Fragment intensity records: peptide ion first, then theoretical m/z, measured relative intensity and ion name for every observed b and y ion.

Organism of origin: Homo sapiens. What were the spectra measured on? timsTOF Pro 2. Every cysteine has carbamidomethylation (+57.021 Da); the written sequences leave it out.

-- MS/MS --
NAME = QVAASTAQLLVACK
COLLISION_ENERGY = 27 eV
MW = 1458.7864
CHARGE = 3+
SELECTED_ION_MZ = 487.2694
idx m/z Abundance label
1 299.171 27 b(3)
2 307.143 69 y(2)
3 378.181 25 y(3)
4 457.241 33 b(5)
5 477.249 46 y(4)
6 558.288 40 b(6)
7 590.333 100 y(5)
8 629.325 32 b(7)
9 666.371 47 y(13)²⁺
10 703.417 32 y(6)
11 757.384 47 b(8)
12 831.476 19 y(7)
13 870.468 37 b(9)
14 902.513 46 y(8)

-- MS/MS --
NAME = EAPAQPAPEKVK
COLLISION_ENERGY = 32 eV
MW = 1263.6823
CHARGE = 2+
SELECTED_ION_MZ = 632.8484
idx m/z Abundance label
1 298.140 32 b(3)
2 374.276 33 y(3)
3 497.235 29 b(5)
4 600.372 74 y(5)
5 665.325 43 b(7)
6 768.461 100 y(7)
7 891.421 29 b(9)
8 896.520 38 y(8)
9 967.557 36 y(9)
10 1064.610 35 y(10)
11 1118.584 29 b(11)

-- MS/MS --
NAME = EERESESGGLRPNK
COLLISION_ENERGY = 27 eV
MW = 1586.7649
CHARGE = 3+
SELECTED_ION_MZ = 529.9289
idx m/z Abundance label
1 414.738 100 y(8)²⁺
2 424.175 79 b(7)²⁺
3 522.775 5 y(10)²⁺
4 544.236 60 b(4)
5 615.789 33 b(11)²⁺
6 627.394 29 y(5)
7 664.315 59 b(12)²⁺
8 665.347 40 y(12)²⁺
9 684.415 57 y(6)
10 721.337 54 b(13)²⁺
11 741.437 75 y(7)
12 760.311 59 b(6)
13 828.469 28 y(8)
14 847.343 20 b(7)
15 961.386 30 b(9)

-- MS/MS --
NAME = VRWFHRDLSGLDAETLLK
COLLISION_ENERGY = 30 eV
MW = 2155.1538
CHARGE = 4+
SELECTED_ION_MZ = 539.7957
idx m/z Abundance label
1 260.197 23 y(2)
2 373.281 22 y(3)
3 474.329 16 y(4)
4 499.259 50 b(7)²⁺
5 555.801 16 b(8)²⁺
6 589.325 17 b(4)
7 603.371 38 y(5)
8 627.828 100 b(10)²⁺
9 674.408 13 y(6)
10 684.370 15 b(11)²⁺
11 741.884 21 b(12)²⁺
12 777.402 20 b(13)²⁺
13 784.426 22 y(14)²⁺
14 789.435 29 y(7)
15 841.924 10 b(14)²⁺
16 892.447 14 b(15)²⁺
17 1110.596 21 b(8)
18 1254.649 11 b(10)

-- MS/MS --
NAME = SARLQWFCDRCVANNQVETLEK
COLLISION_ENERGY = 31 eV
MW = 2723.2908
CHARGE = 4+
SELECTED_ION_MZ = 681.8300
idx m/z Abundance label
1 423.732 100 y(7)²⁺
2 480.753 45 y(8)²⁺
3 490.287 44 y(4)
4 556.320 27 b(5)
5 573.293 36 y(10)²⁺
6 619.330 74 y(5)
7 660.817 7 b(10)²⁺
8 718.398 46 y(6)
9 740.832 27 b(11)²⁺
10 742.399 32 b(6)
11 790.366 56 b(12)²⁺
12 825.885 55 b(13)²⁺
13 846.457 45 y(7)
14 882.906 29 b(14)²⁺
15 889.468 43 b(7)
16 939.928 39 b(15)²⁺
17 960.500 23 y(8)
18 1003.957 37 b(16)²⁺
19 1074.543 34 y(9)
20 1145.580 41 y(10)
21 1289.600 21 b(21)²⁺

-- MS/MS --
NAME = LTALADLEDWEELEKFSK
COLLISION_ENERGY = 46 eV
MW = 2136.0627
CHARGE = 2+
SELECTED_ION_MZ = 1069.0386
idx m/z Abundance label
1 381.213 87 y(3)
2 509.308 88 y(4)
3 585.324 31 b(6)
4 751.435 99 y(6)
5 827.451 100 b(8)
6 880.477 96 y(7)
7 942.478 74 b(9)
8 1009.520 63 y(8)
9 1128.557 88 b(10)
10 1310.626 88 y(10)
11 1552.753 29 y(12)
12 1667.780 41 y(13)

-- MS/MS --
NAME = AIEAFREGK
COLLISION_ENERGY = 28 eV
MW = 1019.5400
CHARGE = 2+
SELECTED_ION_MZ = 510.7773
idx m/z Abundance label
1 489.278 56 y(4)
2 636.346 57 y(5)
3 707.383 66 y(6)
4 836.426 100 y(7)
5 874.442 48 b(8)

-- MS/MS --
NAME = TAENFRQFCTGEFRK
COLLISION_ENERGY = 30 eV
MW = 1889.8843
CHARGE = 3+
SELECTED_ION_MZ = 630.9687
idx m/z Abundance label
1 290.166 16 y(4)²⁺
2 302.135 15 b(3)
3 303.214 3 y(2)
4 318.677 11 y(5)²⁺
5 369.201 10 y(6)²⁺
6 416.178 39 b(4)
7 424.206 39 b(7)²⁺
8 449.216 13 y(7)²⁺
9 450.282 26 y(3)
10 497.741 19 b(8)²⁺
11 522.750 9 y(8)²⁺
12 563.246 8 b(5)
13 577.756 15 b(9)²⁺
14 579.325 7 y(4)
15 586.779 6 y(9)²⁺
16 628.280 13 b(10)²⁺
17 636.346 55 y(5)
18 664.830 19 y(10)²⁺
19 719.347 6 b(6)
20 721.312 6 b(12)²⁺
21 737.394 39 y(6)
22 738.364 29 y(11)²⁺
23 794.846 3 b(13)²⁺
24 795.386 42 y(12)²⁺
25 847.406 32 b(7)
26 859.907 100 y(13)²⁺
27 872.897 15 b(14)²⁺
28 895.426 12 y(14)²⁺
29 897.425 35 y(7)
30 994.474 20 b(8)
31 1044.493 7 y(8)
32 1154.505 4 b(9)
33 1172.552 11 y(9)
34 1312.574 5 b(11)

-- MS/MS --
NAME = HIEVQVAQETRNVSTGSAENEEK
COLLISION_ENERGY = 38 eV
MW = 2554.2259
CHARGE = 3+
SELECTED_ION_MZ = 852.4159
idx m/z Abundance label
1 479.261 74 b(4)
2 517.767 100 b(9)²⁺
3 519.241 19 y(4)
4 646.341 65 b(11)²⁺
5 719.321 56 y(6)
6 752.897 21 b(13)²⁺
7 761.361 93 y(14)²⁺
8 777.425 56 b(7)
9 796.413 51 b(14)²⁺
10 806.353 45 y(7)
11 863.374 26 y(8)
12 905.484 70 b(8)
13 925.430 81 y(17)²⁺
14 964.422 36 y(9)
15 1019.003 57 b(19)²⁺
16 1034.526 81 b(9)
17 1038.993 54 y(19)²⁺
18 1051.454 24 y(10)
19 1076.025 91 b(20)²⁺
20 1088.527 79 y(20)²⁺
21 1153.049 87 y(21)²⁺
22 1209.591 78 y(22)²⁺

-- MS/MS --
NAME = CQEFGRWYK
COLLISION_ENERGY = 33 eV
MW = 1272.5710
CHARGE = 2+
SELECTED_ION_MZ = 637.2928
idx m/z Abundance label
1 289.096 9 b(2)
2 418.139 100 b(3)
3 565.208 55 b(4)
4 652.357 80 y(4)
5 709.378 73 y(5)
6 778.330 66 b(6)
7 856.446 47 y(6)
8 964.409 59 b(7)
9 985.489 98 y(7)
10 1113.548 10 y(8)
11 1127.473 70 b(8)

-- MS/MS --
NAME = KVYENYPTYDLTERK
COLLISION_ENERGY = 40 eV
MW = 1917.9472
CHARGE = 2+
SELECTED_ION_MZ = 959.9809
idx m/z Abundance label
1 228.171 74 b(2)
2 646.388 100 y(5)
3 797.383 64 b(6)
4 894.436 91 b(7)
5 1025.526 84 y(8)
6 1122.579 50 y(9)

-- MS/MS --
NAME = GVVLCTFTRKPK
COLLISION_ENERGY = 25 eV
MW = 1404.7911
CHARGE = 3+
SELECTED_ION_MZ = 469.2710
idx m/z Abundance label
1 244.166 33 y(2)
2 256.166 25 b(3)
3 439.266 33 y(7)²⁺
4 519.282 24 y(8)²⁺
5 575.824 98 y(9)²⁺
6 625.358 100 y(10)²⁺
7 629.409 27 y(5)
8 630.328 12 b(6)
9 630.350 23 b(11)²⁺
10 776.478 11 y(6)
11 877.525 19 y(7)
12 878.444 14 b(8)
13 1037.556 13 y(8)
14 1150.640 14 y(9)